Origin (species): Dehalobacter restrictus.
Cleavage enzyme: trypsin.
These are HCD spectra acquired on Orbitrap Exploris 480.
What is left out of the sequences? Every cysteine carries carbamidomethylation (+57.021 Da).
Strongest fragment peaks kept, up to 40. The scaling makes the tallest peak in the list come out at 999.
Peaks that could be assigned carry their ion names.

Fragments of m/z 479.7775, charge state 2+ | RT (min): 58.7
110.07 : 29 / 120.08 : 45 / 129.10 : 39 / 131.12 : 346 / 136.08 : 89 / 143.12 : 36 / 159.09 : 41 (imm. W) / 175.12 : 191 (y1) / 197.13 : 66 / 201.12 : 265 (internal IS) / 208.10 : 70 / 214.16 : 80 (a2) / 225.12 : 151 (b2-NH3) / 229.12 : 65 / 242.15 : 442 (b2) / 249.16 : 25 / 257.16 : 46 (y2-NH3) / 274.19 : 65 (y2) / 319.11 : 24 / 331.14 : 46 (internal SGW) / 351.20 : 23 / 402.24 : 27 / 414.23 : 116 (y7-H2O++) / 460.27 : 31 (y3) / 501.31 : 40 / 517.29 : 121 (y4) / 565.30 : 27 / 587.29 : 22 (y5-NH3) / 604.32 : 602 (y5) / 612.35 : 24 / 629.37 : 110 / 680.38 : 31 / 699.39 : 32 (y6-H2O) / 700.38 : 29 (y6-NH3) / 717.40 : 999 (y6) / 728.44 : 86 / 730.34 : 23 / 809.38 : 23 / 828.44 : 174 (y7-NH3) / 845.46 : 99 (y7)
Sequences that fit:
1) LQISGWVR: 99%
PTMs: none; Monoisotopic mass: 957.5396 Da; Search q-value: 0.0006; Protein: Asparagine--tRNA ligase (asnS, A0A857DM13); Position in protein: 21-28; Protein's organism: Dehalobacter restrictus; Neutral mass: 957.540 Da; Residues the ladder does not order: none